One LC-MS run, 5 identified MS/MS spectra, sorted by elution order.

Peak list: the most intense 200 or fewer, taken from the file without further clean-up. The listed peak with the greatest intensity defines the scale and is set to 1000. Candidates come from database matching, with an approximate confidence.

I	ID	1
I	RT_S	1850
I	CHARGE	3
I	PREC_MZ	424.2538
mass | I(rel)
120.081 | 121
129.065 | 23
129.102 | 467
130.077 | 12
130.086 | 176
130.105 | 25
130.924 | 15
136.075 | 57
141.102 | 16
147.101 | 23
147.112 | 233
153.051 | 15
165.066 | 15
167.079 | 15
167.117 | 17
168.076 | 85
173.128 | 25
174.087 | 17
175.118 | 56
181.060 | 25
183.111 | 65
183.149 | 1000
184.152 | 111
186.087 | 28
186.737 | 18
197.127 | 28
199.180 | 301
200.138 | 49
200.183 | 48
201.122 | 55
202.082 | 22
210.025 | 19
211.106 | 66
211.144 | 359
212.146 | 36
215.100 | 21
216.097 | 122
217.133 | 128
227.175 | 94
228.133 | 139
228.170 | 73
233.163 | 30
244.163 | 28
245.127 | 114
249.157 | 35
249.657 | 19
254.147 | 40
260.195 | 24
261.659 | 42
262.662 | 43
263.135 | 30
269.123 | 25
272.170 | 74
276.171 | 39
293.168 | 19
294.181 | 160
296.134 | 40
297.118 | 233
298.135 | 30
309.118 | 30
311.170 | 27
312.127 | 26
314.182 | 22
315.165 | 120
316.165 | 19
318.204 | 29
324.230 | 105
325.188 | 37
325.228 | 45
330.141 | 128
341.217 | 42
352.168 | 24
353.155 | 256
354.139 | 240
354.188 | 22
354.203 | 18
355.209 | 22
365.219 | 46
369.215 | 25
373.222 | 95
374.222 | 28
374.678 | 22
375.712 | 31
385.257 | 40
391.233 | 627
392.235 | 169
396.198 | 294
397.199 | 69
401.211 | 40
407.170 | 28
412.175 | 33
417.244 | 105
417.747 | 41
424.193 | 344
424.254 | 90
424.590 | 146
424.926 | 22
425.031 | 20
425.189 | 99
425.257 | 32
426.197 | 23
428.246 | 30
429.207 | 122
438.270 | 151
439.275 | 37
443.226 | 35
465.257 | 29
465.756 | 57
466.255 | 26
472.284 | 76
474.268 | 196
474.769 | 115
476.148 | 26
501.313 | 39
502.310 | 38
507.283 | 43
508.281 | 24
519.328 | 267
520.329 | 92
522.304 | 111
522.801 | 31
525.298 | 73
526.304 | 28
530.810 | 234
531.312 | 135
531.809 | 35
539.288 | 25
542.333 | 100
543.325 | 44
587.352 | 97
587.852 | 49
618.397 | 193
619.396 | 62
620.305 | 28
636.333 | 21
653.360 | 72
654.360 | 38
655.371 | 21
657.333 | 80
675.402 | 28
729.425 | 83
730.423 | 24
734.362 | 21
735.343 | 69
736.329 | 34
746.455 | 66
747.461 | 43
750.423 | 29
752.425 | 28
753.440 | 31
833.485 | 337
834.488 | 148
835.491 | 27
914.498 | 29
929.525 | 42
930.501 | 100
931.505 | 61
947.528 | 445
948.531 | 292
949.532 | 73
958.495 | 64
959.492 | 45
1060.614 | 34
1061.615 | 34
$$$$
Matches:
- PIINSQVKPFK (prob. 0.99)
Theoretical neutral mass: 1269.7445 Da
Precursor mass error: -3.9 ppm
Interpreted peaks: y1 = 147.112 | y2 = 294.181 | y3 = 391.233 | y4 = 519.328 | y5 = 618.397 | y6 = 746.455 | y7 = 833.485 | y7^2+ = 417.244 | y8 = 947.528 | y8^2+ = 474.268 | y9 = 1060.614 | y9^2+ = 530.810 | y10^2+ = 587.352 | b2 = 211.144 | b3 = 324.230 | b4 = 438.270 | b5 = 525.298 | b6 = 653.360 | b7 = 752.425 | y1-H2O = 129.102 | y1-NH3 = 130.086 | y2-H2O = 276.171 | y3-H2O = 373.222 | y6-NH3 = 729.425 | y6-NH3^2+ = 365.219 | y8-H2O = 929.525 | y8-NH3 = 930.501 | y8-NH3^2+ = 465.756 | b6-NH3 = 636.333 | a2 = 183.149 | precursor^3+ = 424.254 | NS-CO internal = 174.087 | II-CO internal = 199.180 | IN-CO internal = 200.138 | NS internal = 202.082 | SQ internal = 216.097 | PF-CO internal = 217.133 | II internal = 227.175 | IN internal = 228.133 | VK internal = 228.170 | PF internal = 245.127 | NSQ-H2O internal = 312.127 | INS internal = 315.165 | NSQ internal = 330.141 | IIN internal = 341.217 | IINS internal = 428.246 | NSQV internal = 429.207 | INSQ internal = 443.226 | imm(F) = 120.081 | y1-H2O isotope = 130.105 | a2 isotope = 184.152 | II-CO internal isotope = 200.183 | b2 isotope = 212.146 | INS internal isotope = 316.165 | y3-H2O isotope = 374.222 | y3 isotope = 392.235 | y7^2+ isotope = 417.747 | b4 isotope = 439.275 | y8-NH3^2+ isotope = 466.255 | y8^2+ isotope = 474.769 | y4 isotope = 520.329 | b5 isotope = 526.304 | y9^2+ isotope = 531.312 | y9^2+ 2nd isotope = 531.809 | y10^2+ isotope = 587.852 | y5 isotope = 619.396 | b6 isotope = 654.360 | y6-NH3 isotope = 730.423 | y6 isotope = 747.461 | y7 isotope = 834.488 | y7 2nd isotope = 835.491 | y8-NH3 isotope = 931.505 | y8 isotope = 948.531 | y8 2nd isotope = 949.532 | y9 isotope = 1061.615

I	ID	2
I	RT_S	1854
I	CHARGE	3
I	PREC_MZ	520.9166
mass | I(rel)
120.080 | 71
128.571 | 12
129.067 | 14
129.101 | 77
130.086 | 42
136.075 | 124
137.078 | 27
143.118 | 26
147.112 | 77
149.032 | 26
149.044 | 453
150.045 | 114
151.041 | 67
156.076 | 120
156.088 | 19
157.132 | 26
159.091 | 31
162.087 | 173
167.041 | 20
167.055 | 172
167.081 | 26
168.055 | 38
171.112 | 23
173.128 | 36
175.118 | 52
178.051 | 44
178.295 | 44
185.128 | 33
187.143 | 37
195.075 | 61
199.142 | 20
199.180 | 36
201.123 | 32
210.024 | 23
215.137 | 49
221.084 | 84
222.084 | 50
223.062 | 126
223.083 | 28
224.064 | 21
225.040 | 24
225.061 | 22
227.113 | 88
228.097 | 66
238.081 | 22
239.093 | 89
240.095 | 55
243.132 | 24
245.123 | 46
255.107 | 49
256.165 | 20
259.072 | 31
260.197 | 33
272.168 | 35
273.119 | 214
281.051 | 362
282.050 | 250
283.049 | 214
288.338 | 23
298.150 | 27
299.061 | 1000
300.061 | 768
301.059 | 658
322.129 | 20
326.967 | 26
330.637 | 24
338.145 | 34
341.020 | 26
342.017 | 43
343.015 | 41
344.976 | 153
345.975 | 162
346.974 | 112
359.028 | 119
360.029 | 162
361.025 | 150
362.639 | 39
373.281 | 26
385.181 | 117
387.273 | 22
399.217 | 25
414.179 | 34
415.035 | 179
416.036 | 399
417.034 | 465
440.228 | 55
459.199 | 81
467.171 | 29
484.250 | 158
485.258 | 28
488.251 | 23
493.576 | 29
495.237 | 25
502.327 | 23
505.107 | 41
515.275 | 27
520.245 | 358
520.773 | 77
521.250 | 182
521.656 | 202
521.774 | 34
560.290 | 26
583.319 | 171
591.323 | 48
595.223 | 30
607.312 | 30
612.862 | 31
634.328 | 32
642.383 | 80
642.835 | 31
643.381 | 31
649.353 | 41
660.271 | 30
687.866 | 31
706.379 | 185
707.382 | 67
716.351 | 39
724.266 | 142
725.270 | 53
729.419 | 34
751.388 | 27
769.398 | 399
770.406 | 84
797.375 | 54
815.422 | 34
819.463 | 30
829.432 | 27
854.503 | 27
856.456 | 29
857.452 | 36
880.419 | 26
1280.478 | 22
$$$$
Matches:
- EM(ox)AHQELGM(ox)ELLK (prob. 0.90)
Theoretical neutral mass: 1559.7324 Da
Precursor mass error: -2.8 ppm
Interpreted peaks: y1 = 147.112 | y2 = 260.197 | y3 = 373.281 | y3^2+ = 187.143 | y4 = 502.327 | y5 = 649.353 | y6 = 706.379 | y7 = 819.463 | y10^2+ = 607.312 | y11^2+ = 642.835 | y12^2+ = 716.351 | y1-H2O = 129.101 | y1-NH3 = 130.086 | y6-CH4SO = 642.383 | y11-NH3^2+ = 634.328 | b2-H2O = 259.072 | b4-H2O = 467.171 | b5-H2O = 595.223 | b6-H2O = 724.266 | b6-H2O^2+ = 362.639 | y6 isotope = 707.382 | b6-H2O isotope = 725.270

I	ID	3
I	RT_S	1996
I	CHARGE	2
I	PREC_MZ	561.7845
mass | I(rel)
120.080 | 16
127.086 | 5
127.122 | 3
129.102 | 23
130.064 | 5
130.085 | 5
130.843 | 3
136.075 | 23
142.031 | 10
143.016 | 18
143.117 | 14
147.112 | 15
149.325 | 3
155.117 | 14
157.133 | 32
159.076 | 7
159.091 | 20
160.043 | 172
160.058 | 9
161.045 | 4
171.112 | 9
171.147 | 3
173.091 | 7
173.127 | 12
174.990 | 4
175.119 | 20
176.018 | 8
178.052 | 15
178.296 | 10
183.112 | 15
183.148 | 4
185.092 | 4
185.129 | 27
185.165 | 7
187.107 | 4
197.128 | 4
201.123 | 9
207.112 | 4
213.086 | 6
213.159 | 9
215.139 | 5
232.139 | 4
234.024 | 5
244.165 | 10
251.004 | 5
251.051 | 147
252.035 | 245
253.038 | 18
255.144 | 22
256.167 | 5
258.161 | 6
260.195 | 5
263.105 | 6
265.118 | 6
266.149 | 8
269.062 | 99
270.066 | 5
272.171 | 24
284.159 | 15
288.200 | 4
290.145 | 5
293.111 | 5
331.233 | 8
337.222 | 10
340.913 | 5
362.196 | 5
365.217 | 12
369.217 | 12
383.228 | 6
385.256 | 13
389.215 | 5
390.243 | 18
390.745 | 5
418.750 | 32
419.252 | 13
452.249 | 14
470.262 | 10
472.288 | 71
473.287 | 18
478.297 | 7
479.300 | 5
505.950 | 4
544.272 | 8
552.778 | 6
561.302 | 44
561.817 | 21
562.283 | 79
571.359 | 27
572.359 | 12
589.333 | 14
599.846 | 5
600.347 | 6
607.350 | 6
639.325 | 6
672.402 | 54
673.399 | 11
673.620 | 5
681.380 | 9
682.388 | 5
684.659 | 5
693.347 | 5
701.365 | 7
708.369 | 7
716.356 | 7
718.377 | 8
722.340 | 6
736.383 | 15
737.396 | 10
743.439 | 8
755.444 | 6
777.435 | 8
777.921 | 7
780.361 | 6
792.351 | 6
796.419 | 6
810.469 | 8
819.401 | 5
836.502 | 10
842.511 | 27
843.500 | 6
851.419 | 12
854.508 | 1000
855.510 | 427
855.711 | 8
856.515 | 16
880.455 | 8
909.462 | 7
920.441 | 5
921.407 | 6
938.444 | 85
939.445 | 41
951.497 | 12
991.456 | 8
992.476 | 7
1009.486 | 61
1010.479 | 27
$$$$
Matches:
- IASDEEFALK (prob. 0.90)
Theoretical neutral mass: 1121.5605 Da
Precursor mass error: -5.3 ppm
Interpreted peaks: y1 = 147.112 | y2 = 260.195 | y3 = 331.233 | y4 = 478.297 | y5 = 607.350 | y6 = 736.383 | y7 = 851.419 | y8 = 938.444 | y9 = 1009.486 | b2 = 185.129 | b7 = 792.351 | y1-H2O = 129.102 | y1-NH3 = 130.085 | y5-H2O = 589.333 | y6-H2O = 718.377 | y8-H2O = 920.441 | y8-NH3 = 921.407 | y9-H2O = 991.456 | y9-NH3 = 992.476 | a2 = 157.133 | a3 = 244.165 | precursor-H2O^2+ = 552.778 | imm(F) = 120.080 | y8 isotope = 939.445

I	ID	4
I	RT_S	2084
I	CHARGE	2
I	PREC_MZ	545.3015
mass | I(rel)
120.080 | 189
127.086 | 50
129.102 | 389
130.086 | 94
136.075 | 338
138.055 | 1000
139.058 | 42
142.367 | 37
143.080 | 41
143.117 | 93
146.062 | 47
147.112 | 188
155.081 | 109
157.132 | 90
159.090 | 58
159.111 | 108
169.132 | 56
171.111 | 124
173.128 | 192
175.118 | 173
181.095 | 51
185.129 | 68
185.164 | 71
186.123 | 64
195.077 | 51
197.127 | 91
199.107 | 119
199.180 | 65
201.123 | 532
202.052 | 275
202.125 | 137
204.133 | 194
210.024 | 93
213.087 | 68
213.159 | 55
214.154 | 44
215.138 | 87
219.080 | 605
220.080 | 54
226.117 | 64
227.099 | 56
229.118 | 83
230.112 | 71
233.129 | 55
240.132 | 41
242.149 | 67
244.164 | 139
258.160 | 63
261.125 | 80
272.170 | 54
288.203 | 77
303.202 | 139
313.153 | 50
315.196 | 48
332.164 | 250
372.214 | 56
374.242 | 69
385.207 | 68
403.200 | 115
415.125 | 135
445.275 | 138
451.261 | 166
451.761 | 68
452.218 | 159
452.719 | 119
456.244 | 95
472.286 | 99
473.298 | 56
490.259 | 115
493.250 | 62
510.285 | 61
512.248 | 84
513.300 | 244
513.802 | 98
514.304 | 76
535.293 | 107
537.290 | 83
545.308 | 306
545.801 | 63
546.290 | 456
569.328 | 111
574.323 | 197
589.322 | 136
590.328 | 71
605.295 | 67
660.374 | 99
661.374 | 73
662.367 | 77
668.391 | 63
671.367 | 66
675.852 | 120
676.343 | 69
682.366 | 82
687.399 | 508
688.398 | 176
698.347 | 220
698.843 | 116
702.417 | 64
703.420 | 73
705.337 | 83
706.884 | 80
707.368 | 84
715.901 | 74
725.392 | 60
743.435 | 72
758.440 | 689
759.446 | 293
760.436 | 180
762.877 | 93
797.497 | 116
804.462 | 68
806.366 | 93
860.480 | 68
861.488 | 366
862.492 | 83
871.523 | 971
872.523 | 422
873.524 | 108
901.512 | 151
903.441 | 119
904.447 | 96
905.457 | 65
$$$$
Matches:
- AM(ox)LALEAAVGK (prob. 0.99)
Theoretical neutral mass: 1088.5900 Da
Precursor mass error: -1.4 ppm
Interpreted peaks: y1 = 147.112 | y2 = 204.133 | y3 = 303.202 | y4 = 374.242 | y5 = 445.275 | y6 = 574.323 | y7 = 687.399 | y8 = 758.440 | y9 = 871.523 | b2 = 219.080 | b3 = 332.164 | b4 = 403.200 | y1-H2O = 129.102 | y1-NH3 = 130.086 | y2-H2O = 186.123 | b2-CH4SO = 155.081 | b7-H2O = 698.347 | precursor-CH4SO^2+ = 513.300 | AAV internal = 242.149 | ALEA internal = 385.207 | b2 isotope = 220.080 | precursor-CH4SO^2+ isotope = 513.802 | precursor-CH4SO^2+ 2nd isotope = 514.304 | y7 isotope = 688.398 | y8 isotope = 759.446 | y9 isotope = 872.523 | y9 2nd isotope = 873.524

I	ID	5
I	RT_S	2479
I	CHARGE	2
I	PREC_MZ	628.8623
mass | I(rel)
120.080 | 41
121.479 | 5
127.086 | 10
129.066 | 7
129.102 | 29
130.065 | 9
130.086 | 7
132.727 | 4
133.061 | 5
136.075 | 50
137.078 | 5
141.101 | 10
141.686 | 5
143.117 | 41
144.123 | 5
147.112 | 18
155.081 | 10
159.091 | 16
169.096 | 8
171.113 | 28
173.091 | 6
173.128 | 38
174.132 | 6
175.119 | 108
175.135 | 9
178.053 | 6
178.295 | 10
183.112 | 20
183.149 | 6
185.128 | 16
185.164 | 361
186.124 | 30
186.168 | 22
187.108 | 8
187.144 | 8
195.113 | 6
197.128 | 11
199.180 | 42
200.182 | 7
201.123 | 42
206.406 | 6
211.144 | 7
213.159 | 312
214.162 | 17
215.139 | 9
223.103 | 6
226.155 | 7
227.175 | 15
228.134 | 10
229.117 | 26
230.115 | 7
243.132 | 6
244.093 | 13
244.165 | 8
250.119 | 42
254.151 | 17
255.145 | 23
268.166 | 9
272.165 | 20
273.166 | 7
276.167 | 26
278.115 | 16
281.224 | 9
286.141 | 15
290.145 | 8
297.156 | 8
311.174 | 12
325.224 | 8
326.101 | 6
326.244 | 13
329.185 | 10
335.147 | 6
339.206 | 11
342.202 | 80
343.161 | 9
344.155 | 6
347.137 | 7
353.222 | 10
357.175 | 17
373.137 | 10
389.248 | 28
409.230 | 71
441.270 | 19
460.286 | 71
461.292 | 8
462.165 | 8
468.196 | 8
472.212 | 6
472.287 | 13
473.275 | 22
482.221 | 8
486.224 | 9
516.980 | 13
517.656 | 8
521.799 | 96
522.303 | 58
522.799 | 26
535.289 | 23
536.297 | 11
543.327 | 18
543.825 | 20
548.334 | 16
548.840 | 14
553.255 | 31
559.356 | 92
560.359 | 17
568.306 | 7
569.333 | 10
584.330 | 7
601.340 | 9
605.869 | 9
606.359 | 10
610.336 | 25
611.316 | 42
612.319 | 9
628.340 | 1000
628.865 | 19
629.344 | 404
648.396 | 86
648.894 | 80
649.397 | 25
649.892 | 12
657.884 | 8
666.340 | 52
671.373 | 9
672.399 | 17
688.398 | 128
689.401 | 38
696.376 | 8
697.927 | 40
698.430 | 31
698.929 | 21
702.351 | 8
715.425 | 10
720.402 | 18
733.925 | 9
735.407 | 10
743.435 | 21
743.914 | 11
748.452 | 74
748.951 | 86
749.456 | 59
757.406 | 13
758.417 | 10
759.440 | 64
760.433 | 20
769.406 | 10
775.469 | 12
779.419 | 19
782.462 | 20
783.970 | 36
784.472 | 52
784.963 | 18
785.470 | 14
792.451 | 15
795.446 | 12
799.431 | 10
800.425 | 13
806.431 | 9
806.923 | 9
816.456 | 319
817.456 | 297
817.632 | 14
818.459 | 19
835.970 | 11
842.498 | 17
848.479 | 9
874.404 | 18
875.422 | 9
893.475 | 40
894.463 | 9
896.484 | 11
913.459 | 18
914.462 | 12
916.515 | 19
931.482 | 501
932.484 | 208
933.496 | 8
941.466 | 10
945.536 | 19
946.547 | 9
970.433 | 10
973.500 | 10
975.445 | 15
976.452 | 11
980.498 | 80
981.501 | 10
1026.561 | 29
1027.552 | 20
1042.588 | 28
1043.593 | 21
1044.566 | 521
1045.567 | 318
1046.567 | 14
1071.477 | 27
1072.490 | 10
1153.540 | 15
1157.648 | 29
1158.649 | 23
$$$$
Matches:
- VLLDGAEVALTR (prob. 0.99)
Theoretical neutral mass: 1255.7136 Da
Precursor mass error: -2.8 ppm
Interpreted peaks: y1 = 175.119 | y2 = 276.167 | y3 = 389.248 | y4 = 460.286 | y5 = 559.356 | y6 = 688.398 | y7 = 759.440 | y8 = 816.456 | y9 = 931.482 | y10 = 1044.566 | y11 = 1157.648 | b2 = 213.159 | b3 = 326.244 | b4 = 441.270 | b6 = 569.333 | y6-NH3 = 671.373 | y8-NH3 = 799.431 | y10-H2O = 1026.561 | a2 = 185.164 | precursor^2+ = 628.865 | GA internal = 129.066 | VA-CO internal = 143.117 | VA internal = 171.113 | AL internal = 185.128 | LT-CO internal = 187.144 | LT-H2O internal = 197.128 | LL-CO internal = 199.180 | LD-CO internal = 201.123 | LT internal = 215.139 | LL internal = 227.175 | LD internal = 229.117 | DGA internal = 244.093 | LDG internal = 286.141 | LLD internal = 342.202 | LDGA internal = 357.175 | DGAE internal = 373.137 | a2 isotope = 186.168 | LL-CO internal isotope = 200.182 | b2 isotope = 214.162 | y4 isotope = 461.292 | y5 isotope = 560.359 | y6 isotope = 689.401 | y8 isotope = 817.456 | y8 2nd isotope = 818.459 | y9 isotope = 932.484 | y10 isotope = 1045.567 | y10 2nd isotope = 1046.567 | y11 isotope = 1158.649

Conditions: The protease here was trypsin. Measured on LTQ Orbitrap Elite (HCD).